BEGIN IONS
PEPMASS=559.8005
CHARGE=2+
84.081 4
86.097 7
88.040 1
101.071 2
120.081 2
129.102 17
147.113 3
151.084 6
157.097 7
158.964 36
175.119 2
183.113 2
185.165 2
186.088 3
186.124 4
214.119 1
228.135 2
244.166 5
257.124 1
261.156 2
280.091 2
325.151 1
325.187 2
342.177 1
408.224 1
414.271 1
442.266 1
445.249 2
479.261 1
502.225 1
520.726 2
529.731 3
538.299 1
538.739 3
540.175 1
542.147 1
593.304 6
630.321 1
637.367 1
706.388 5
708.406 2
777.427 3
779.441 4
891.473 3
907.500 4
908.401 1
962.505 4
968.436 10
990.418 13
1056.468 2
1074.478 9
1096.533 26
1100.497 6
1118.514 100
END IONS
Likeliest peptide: GVANAINAFNK 99%
Modified residues: none
Chemical formula: C49H79N15O15
Precursor error: -1.4 ppm
Matched intensity: 20%
Cleavages seen: 9 of 10
Species: Nitrososphaera viennensis
Peptide ends: one end was not made by the enzyme
Peak assignments:
y1	147.113
y2	261.156
y3	408.224
y4	479.261
y5	593.304
y6	706.388
y7	777.427
y8	891.473
y9	962.505
b2	157.097
b3	228.135
b4	342.177
b4-NH3	325.151
a2	129.102
K-NH3 immonium	84.081
L/I immonium	86.097
F immonium	120.081

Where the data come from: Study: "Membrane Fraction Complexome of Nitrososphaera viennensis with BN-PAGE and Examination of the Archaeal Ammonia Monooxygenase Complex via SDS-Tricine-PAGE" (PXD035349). The material is from Nitrososphaera viennensis EN76. Membrane fractions were isolated by ultracentrifugation, solubilised with DDM and separated by 3-12% BN-PAGE or 15% SDS-Tricine-PAGE. Gel bands were reduced, alkylated and digested with trypsin, chymotrypsin or GluC, then desalted on C18 StageTips. Analysis by nanoLC-MS/MS on a Q Exactive HF-X with HCD. The sample: strain: EN76; material: membrane fraction; medium: freshwater medium with ammonium chloride and pyruvate; setting: continuous bioreactor culture; extract: n-dodecyl-beta-D-maltoside solubilised membrane proteins, gel bands. Proteolysis was carried out with trypsin. Note that fragments of known charge are reported as if singly charged.